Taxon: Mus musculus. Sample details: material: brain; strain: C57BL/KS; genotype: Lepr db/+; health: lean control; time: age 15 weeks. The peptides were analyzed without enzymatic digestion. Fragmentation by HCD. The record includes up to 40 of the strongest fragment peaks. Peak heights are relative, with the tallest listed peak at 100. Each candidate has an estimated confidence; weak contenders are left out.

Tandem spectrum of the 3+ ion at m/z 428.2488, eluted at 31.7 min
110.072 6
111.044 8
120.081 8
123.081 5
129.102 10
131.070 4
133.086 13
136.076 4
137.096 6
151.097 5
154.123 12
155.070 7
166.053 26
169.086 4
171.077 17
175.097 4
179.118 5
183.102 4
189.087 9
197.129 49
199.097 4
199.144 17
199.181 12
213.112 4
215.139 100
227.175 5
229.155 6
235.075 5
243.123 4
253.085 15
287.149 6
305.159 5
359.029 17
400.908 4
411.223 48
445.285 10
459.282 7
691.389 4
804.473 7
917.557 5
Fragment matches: y1 +M(ox) = 166.053, y2 +S = 253.085, b2 +IL = 227.175, b8 = 804.473, b9 +L = 917.557, b9^2+ = 459.282, y2-CH4SO = 189.087, y2-H2O = 235.075, a2 = 199.181, imm H = 110.072
Best hit: ILKHTGPGLLSM(ox) [possible] / ILKHTGPGILSM(ox) [possible]
Observed mass: 1281.725 Da